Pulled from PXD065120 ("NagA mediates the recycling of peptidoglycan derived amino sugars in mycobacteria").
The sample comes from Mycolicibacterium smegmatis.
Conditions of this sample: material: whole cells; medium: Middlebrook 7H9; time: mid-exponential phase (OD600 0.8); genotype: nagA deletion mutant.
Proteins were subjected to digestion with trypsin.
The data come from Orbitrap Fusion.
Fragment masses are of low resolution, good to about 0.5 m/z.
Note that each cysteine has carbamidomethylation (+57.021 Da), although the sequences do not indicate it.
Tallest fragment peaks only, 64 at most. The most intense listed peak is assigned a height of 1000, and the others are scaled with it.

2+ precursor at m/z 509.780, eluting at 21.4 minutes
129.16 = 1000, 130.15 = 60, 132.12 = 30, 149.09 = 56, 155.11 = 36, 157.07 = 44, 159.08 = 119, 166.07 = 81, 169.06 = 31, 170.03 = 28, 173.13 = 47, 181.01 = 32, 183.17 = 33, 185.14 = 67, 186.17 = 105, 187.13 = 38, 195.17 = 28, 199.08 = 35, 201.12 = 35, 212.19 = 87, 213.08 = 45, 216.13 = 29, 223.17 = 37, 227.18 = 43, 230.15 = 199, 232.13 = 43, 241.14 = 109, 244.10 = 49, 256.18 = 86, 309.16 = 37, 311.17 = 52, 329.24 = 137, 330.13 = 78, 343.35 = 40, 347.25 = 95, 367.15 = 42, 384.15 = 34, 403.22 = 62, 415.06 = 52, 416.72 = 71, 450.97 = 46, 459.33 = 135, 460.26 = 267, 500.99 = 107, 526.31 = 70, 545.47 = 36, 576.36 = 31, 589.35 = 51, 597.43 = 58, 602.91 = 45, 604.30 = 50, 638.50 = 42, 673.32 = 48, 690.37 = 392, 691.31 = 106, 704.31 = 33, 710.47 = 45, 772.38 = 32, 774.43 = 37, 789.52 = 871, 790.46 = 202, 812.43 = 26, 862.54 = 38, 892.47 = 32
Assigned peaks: {"347.25": "y3+ +ATR", "460.26": "y4+ +I", "690.37": "y6+ +DD", "789.52": "y7+ +V", "459.33": "y8++ +K", "230.15": "b2+ +TK", "329.24": "b3+ +V", "673.32": "y6-NH3+", "772.38": "y7-NH3+", "212.19": "b2-H2O+", "311.17": "b3-H2O+", "500.99": "p-H2O++", "691.31": "y6+ M+1", "790.46": "y7+ M+1"}
Sequence: TKVDDIATR, confident, 99%
Elemental formula: C42H75N13O16 | Share of listed intensity explained: 44% | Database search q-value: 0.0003 | Source protein: Transcriptional regulator (MSMEG_1745, A0QT79) | Protein positions: 38-46 | Order taken from the database: A7-R9